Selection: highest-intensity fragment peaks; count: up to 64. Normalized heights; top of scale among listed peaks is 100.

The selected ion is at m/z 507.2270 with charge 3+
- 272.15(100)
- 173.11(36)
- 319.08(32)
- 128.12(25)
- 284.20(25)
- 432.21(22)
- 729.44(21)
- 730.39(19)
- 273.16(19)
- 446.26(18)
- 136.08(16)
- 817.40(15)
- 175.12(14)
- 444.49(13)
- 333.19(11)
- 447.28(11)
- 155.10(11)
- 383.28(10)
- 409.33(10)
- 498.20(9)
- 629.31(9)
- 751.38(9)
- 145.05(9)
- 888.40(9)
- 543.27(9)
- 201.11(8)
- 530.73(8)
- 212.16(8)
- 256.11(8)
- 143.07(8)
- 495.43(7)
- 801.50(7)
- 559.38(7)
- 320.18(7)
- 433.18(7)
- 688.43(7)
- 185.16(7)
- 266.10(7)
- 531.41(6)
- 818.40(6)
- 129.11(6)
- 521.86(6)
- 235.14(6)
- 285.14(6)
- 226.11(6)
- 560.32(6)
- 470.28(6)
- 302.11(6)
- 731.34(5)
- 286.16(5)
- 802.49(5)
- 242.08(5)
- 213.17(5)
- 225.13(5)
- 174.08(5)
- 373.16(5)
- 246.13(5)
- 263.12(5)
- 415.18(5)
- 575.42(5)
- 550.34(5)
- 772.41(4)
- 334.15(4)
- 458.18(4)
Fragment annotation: y1+ 175.12, y2+ 272.15, y3+ 373.16, y10++ 495.43, y8+ 801.50, y9+ 888.40
Likeliest peptide: QEEGSTSQEGGGTPR
ID confidence: 0.65
Close rivals: GDETDRGVDQQDGK, probability 0.15
Another sequence also explains some of the peaks.

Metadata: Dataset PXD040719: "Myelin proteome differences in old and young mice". The biological material was derived from Mus musculus. Peptides were generated by digestion with trypsin. For these measurements the instrument was Orbitrap Fusion Lumos and fragmentation was done by HCD. The fragment scans are low resolution (about ±0.5 m/z).